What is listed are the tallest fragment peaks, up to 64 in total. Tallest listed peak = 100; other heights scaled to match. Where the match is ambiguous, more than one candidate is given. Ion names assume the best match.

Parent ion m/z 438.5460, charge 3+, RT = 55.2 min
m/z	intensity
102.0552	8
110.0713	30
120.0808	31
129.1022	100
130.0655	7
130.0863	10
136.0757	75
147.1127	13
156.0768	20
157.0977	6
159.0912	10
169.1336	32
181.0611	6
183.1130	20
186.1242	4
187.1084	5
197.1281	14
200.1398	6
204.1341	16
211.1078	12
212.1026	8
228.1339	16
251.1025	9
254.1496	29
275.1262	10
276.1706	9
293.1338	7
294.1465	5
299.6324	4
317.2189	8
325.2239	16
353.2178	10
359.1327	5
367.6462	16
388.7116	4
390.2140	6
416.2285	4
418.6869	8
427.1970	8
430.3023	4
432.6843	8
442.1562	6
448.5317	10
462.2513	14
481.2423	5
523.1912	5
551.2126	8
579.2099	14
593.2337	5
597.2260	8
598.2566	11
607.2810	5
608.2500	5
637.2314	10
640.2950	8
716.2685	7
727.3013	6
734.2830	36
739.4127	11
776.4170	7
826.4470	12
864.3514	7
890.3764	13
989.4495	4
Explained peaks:
m/z 734.2830: y6
m/z 110.0713: Imm-H
m/z 254.1496: internal-PVG
m/z 156.0768: y1
m/z 367.6462: y6²⁺
m/z 228.1339: b2
m/z 890.3764: y8
m/z 211.1078: b2-NH3
m/z 353.2178: internal-PVGV
m/z 637.2314: y5
m/z 275.1262: y2-H2O
m/z 293.1338: y2
m/z 716.2685: y6-H2O
m/z 200.1398: a2
m/z 442.1562: internal-PNDD
m/z 523.1912: y4
m/z 359.1327: y6-NH3²⁺
m/z 989.4495: y9
Peptide call: LNPVGVPNDDHH
Reliability: near certain
Modifications: none
Source protein: Cytochrome c oxidase subunit 4, mitochondrial (COX4, P04037)
Termini: one end was not made by the enzyme

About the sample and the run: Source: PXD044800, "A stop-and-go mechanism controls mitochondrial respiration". Species sampled: Saccharomyces cerevisiae. The study asks how assembly of respiratory complex IV and ATP synthase (complex V) is coordinated in yeast mitochondria, identifying the protein Mra1 as a brake on complex IV assembly. Mitochondria from wild-type and knockout yeast were analysed by complexome profiling (blue-native gel slices) and by differential label-free proteomics of triplicate mitochondrial preparations. Recorded for this sample: material: mitochondria. Enzymatic digestion was performed using trypsin. These spectra were measured on Orbitrap Exploris 480.